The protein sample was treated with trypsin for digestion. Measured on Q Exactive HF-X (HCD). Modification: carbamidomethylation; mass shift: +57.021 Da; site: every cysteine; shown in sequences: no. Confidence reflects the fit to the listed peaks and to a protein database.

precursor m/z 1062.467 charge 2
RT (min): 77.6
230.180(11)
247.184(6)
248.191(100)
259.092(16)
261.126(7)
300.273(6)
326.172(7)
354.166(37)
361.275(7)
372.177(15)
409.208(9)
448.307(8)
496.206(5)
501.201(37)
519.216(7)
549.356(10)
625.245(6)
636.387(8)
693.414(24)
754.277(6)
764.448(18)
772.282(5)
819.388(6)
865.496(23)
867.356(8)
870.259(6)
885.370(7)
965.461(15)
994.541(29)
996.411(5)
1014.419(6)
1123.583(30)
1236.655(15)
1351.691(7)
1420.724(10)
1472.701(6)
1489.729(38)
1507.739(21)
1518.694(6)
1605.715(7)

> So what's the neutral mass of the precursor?
Applying (m/z − 1.00728) × 2 yields 2122.919 Da.

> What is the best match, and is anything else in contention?
#1 EELM[Oxidation]SS[Phospho]DLEETAGSTSIPK[Label:2H(4)] 0.90
#2 EELM[Oxidation]S[Phospho]SDLEETAGSTSIPK[Label:2H(4)] 0.05
Same sequence; the site is what is uncertain.

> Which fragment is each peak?
mz,ion
248.19,y2 +PK[Label:2H(4)]
361.28,y3 +I
448.31,y4 +S
549.36,y5 +T
636.39,y6 +S
693.41,y7 +G
764.45,y8 +A
865.50,y9 +T
994.54,y10 +E
1123.58,y11 +E
1236.66,y12 +L
1351.69,y13 +D
1518.69,y14 +S[Phospho]
1605.72,y15 +S
259.09,b2 +EE
372.18,b3 +L
519.22,b4 +M[Oxidation]
230.18,y2-H2O
1420.72,y14-H3PO4
1507.74,y15-H3PO4
354.17,b3-H2O
501.20,b4-H2O
870.26,b7-H2O
261.13,internal-LM[Oxidation]